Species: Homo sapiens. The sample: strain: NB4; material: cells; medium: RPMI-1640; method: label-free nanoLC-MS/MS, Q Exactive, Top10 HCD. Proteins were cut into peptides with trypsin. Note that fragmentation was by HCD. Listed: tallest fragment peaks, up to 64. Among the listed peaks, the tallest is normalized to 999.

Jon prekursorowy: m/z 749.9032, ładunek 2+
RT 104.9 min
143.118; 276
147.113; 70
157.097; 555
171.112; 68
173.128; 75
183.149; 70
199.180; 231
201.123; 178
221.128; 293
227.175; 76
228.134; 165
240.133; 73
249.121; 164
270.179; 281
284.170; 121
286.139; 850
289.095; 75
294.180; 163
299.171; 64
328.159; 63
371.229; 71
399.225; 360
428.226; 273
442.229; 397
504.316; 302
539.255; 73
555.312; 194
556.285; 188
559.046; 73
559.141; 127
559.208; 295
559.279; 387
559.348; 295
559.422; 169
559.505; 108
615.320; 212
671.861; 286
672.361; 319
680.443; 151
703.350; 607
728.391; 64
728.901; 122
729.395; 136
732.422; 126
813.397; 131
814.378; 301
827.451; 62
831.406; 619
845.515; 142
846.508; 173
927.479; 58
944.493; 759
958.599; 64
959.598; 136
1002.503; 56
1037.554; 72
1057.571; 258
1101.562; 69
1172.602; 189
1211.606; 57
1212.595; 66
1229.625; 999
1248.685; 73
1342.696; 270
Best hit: (+43.01)-IIGDLLQFQGSHK
Confidence: very strong
Modifications: carbamylation on the N-terminus | Formula: C67H107N19O20 | Monoisotopic mass: 1497.7940 Da | Mass error: -1.4 ppm | Share of listed intensity explained: 66% | Backbone bonds with an ion: 11 of 12 | Protein's organism: Homo sapiens
Fragment assignments: 143.12 is int. IG-28, 147.11 is y1, 157.10 is b1, 171.11 is int. IG, 199.18 is int. LL-28, 227.18 is int. LL, 270.18 is b2, 284.17 is y2, 286.14 is int. IGD, 399.23 is int. IGDL, 428.23 is y4, 442.23 is b4, 539.26 is y5-17, 555.31 is b5, 556.29 is y5, 615.32 is y11^2+, 671.86 is y12^2+, 672.36 is y12^2+ iso1, 703.35 is y6, 813.40 is y7-18, 814.38 is y7-17, 831.41 is y7, 927.48 is y8-17, 944.49 is y8, 1057.57 is y9, 1172.60 is y10, 1211.61 is y11-18, 1212.60 is y11-17, 1229.63 is y11, 1342.70 is y12